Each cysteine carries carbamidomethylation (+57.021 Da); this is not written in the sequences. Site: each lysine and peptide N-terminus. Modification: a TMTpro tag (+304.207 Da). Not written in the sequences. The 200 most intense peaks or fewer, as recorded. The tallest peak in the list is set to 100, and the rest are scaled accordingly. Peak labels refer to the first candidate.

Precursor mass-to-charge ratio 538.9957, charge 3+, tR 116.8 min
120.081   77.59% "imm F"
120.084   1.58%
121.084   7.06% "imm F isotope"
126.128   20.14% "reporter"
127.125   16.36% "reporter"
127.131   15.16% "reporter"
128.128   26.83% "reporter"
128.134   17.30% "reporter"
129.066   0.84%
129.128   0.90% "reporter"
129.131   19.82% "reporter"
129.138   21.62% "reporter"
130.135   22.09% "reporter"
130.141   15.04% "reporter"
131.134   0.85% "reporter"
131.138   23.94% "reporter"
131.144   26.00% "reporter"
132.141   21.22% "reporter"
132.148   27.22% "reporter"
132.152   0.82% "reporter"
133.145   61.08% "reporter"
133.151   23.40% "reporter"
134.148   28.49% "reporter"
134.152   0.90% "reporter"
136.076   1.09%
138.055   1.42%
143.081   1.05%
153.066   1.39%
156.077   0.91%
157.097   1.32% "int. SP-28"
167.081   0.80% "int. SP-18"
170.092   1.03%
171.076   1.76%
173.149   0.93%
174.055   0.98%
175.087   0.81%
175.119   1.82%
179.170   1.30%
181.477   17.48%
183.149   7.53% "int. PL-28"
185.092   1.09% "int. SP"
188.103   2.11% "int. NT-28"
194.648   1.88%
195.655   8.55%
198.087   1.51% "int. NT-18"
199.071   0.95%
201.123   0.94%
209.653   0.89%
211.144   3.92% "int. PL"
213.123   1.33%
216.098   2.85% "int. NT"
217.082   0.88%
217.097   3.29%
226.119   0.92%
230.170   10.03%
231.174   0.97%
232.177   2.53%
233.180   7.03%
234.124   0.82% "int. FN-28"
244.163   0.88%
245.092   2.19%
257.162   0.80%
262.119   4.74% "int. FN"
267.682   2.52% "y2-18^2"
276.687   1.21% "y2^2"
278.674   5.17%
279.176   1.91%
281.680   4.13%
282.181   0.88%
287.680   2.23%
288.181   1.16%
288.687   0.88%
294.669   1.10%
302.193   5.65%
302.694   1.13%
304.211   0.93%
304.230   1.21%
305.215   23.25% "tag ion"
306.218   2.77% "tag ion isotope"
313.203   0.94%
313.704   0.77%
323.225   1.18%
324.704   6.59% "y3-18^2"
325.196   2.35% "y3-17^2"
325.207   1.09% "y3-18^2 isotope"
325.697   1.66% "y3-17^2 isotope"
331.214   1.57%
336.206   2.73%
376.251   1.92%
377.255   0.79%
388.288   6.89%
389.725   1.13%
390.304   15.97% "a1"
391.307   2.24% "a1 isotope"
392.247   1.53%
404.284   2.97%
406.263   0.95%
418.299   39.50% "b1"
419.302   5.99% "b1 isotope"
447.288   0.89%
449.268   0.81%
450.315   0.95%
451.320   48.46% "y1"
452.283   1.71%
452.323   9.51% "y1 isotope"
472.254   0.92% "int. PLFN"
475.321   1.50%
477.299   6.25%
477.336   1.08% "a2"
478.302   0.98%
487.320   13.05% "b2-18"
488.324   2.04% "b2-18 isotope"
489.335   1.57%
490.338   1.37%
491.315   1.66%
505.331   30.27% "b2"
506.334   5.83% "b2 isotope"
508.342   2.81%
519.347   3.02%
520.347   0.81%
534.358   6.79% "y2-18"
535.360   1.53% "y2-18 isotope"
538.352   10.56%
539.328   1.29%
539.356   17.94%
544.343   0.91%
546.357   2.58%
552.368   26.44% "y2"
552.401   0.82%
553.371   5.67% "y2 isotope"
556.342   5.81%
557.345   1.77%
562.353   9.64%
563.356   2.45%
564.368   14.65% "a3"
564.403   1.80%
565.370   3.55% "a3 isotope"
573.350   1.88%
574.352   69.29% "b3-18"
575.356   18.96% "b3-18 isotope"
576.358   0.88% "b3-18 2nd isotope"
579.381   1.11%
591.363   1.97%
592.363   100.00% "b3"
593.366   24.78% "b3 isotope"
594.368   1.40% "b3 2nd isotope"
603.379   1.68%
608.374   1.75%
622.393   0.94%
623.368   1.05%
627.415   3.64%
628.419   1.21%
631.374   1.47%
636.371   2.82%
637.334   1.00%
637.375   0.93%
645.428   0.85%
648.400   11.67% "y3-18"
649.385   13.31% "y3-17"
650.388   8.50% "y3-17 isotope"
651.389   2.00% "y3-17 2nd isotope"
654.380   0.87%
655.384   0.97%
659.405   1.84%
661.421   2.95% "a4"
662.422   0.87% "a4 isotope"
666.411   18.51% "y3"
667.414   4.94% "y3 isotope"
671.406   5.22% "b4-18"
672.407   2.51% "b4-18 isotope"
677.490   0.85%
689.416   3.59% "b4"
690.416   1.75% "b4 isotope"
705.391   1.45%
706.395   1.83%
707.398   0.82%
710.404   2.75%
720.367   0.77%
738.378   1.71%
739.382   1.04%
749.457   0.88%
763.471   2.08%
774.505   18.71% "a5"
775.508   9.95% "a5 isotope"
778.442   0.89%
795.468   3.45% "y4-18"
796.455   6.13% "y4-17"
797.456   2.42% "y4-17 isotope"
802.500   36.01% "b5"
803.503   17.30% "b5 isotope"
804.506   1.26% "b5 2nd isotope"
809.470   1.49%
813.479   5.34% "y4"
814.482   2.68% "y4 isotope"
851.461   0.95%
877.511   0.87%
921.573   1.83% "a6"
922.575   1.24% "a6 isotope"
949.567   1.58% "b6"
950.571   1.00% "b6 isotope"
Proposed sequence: ISSPLFNTK (confident)
Calculated monoisotopic mass: 1613.9638 Da; Share of listed intensity explained: 82%; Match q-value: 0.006; Order taken from the database: none

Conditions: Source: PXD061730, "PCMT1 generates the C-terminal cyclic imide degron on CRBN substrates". Species listed for the study: Homo sapiens and Mus musculus. Sample details: run type: fraction series; material: hippocampus; tmt channels: wild type and Crbn knockout mice (4 each); fraction: 10. The proteins underwent trypsin digestion. Mass spectrometer: Orbitrap Eclipse. Fragmentation method: HCD.